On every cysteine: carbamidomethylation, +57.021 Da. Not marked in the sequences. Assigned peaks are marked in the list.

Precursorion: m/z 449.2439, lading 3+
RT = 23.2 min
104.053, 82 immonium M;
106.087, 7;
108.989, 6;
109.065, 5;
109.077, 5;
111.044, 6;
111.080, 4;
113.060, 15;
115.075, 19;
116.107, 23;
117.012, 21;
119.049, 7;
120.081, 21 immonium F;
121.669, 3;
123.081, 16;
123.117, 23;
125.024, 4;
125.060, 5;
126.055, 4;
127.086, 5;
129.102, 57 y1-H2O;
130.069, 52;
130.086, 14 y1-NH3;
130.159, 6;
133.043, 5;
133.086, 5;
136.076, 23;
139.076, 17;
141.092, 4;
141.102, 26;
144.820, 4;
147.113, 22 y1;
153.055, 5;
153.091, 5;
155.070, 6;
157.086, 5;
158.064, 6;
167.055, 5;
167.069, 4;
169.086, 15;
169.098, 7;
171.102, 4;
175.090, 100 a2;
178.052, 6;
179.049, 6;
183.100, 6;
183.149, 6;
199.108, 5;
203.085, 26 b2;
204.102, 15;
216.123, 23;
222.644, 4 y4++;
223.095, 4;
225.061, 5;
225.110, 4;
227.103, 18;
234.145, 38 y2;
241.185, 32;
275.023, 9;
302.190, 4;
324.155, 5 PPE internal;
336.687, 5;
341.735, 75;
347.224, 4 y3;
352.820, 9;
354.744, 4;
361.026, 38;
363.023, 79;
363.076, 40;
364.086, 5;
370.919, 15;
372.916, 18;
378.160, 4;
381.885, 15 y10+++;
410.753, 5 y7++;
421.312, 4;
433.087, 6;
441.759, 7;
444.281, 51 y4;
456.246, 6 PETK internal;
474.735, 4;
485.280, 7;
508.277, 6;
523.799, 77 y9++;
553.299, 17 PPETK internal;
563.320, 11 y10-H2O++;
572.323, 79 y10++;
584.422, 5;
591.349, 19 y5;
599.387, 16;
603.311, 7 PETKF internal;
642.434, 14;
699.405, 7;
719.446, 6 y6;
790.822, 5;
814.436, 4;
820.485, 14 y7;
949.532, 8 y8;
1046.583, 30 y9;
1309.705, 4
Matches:
1. MAPPETKFPLSK | 0.99
Modified residues: none
Molecular formula: C62H100N14O17S
Matched intensity: 44%
Backbone bonds with an ion: 10 of 11
Source protein: EF-hand domain-containing family member B (EFHB, Q8N7U6)
Organism: Homo sapiens
Observed mass: 1344.710 Da

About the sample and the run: The sample was obtained from Homo sapiens. Proteolytic enzyme: trypsin. Tandem mass spectra were obtained by HCD.